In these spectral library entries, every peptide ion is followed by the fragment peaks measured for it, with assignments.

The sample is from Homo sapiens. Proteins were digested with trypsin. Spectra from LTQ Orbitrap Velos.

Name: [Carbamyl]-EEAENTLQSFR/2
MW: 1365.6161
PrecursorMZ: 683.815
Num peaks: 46
101.072 9 Q immonium
102.055 57 E immonium
110.072 29
111.256 5
111.263 7
120.081 34 F immonium
129.103 32
130.050 9
130.086 9
136.076 7
145.061 46 a1
147.113 11
155.081 7
169.134 7
173.056 100 b1
173.092 8 internal EA-CO
173.128 6
175.119 38 y1
183.077 6 internal EA-H2O
201.087 23 internal EA
207.112 7
216.097 9 internal NT
237.124 10
258.145 8
284.089 8 b2-H2O
302.097 34 b2
322.187 9 y2
327.131 10
338.149 8
373.136 11 b3
395.195 7
409.220 30 y3
520.253 9 y4-NH3
537.278 27 y4
537.355 6
589.331 6
650.362 11 y5
712.360 6
751.409 10 y6
848.431 7 y7-NH3
865.453 43 y7
976.480 6 y8-H2O
977.470 6 y8-NH3
994.493 11 y8
995.493 11 y8+i
1065.529 19 y9
Match probability: 0.90

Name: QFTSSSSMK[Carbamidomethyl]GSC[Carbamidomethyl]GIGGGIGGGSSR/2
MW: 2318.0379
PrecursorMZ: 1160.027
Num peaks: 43
169.097 4
175.118 14 y1
186.123 5
203.100 4
213.541 3
230.128 4
231.112 7
246.181 4
248.138 8 a2
259.108 7 b2-NH3
264.750 4
276.134 6 b2
310.935 4
338.181 8
359.171 5 b3-H2O
360.156 15 b3-NH3
406.203 4 y4
411.162 6
429.179 5
463.220 6 y5
520.247 25 y6
613.321 5
629.341 69
630.244 7
630.343 100
633.334 6 y7
732.350 7 y16^2
747.380 9 y9
804.397 59 y10
974.484 12 y12
1000.418 15
1115.563 18
1134.526 18 y13
1151.507 7 p-NH3^2
1221.567 14 y14
1252.525 8
1253.540 15
1278.579 68 y15
1301.638 19
1463.701 23 y16
1682.747 8
1768.839 7 y19
1856.835 7 b19
Match probability: 0.90

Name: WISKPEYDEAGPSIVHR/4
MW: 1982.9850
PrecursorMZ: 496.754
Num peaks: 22
144.080 12
157.096 14
158.092 10 y1-NH3
159.091 64 W immonium
170.060 95
170.071 10
175.118 66 y1
199.107 14 internal PE-CO
227.102 11 internal PE
237.133 14 internal VH
255.148 21
272.175 43 a2
312.176 24 y2
411.245 80 y3
505.194 27 internal PEYD
524.329 55 y4
598.208 15
611.365 100 y5
612.361 18 b5
708.413 24 y6
765.432 20 y7
836.481 19 y8
Match probability: 0.99

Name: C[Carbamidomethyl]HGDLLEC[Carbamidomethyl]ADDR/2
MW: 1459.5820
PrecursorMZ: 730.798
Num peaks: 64
110.072 73 H immonium
110.079 3
112.088 6 R-NH3 immonium
113.072 2
115.087 4
116.071 4
120.081 7
129.102 4
133.043 11 a1
147.113 3
158.092 8 y1-NH3
166.061 10
175.119 78 y1
179.093 4
190.061 2
195.088 9 internal HG
201.123 3
207.087 12
225.081 12
252.091 4
253.075 44
255.108 2
263.061 3
270.102 17 a2
272.070 3
273.119 9 y2-NH3
281.070 60
286.138 7 internal GDL
290.146 100 y2
298.097 96 b2
302.095 3
310.114 9 internal HGD
338.088 3
343.110 2
347.102 4 internal C[Carbamidomethyl]AD
355.119 13 b3
405.173 7 y3
423.198 2 internal HGDL
435.108 2
452.134 9 b4-H2O
453.118 17
459.188 2 y4-NH3
470.145 18 b4
476.210 8 y4
508.298 2
518.271 2
538.204 3
555.238 3 a5
566.203 4
583.228 9 b5
619.213 3 y5-NH3
636.239 22 y5
650.784 15 y11^2
667.772 10
668.279 10
696.312 7 b6
722.786 3
765.283 22 y6
825.354 2 b7
878.369 27 y7
991.447 36 y8
1106.480 18 y9
1145.494 3 y10-H2O
1163.500 63 y10
Match probability: 0.99

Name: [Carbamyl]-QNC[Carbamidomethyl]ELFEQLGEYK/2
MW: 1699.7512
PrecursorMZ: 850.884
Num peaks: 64
120.081 50 F immonium
129.065 14
129.101 33 y1-H2O
130.086 23 y1-NH3
132.076 8
133.042 9 C(cam) immonium
136.076 74 Y immonium
144.076 36 a1
147.113 46 y1
155.044 8
159.091 7
171.112 8 internal LG
172.071 78 b1
173.092 9
181.061 7
187.071 12 internal GE
198.087 7
199.070 35
215.140 7
225.098 9
226.081 26
249.122 9 internal FE-CO
258.109 11 internal EQ
269.088 65 b2-NH3
270.071 14
275.080 34 internal NC[Carbamidomethyl]
276.135 7
277.118 24 internal FE
286.114 46 b2
290.079 32 internal C[Carbamidomethyl]E
292.168 8
295.105 7
300.120 10
300.154 13 internal LGE
303.142 11
310.176 100 y2
321.082 13
336.155 8
338.109 67
353.181 27
355.133 8
387.090 8
396.153 9
403.164 26 internal C[Carbamidomethyl]EL
404.123 36 internal NC[Carbamidomethyl]E
405.177 34 internal FEQ
421.208 33 y3-H2O
422.131 14
429.119 24 b3-NH3
439.217 8 y3
446.145 8 b3
467.151 26
484.178 12
496.240 77 y4
515.156 13
517.208 15 internal NC[Carbamidomethyl]EL
609.321 65 y5
720.349 9 y6-NH3
737.388 21 y6
765.347 9 y12^2
866.427 34 y7
1013.489 68 y8
1126.569 35 y9
1127.588 11
Match probability: 0.90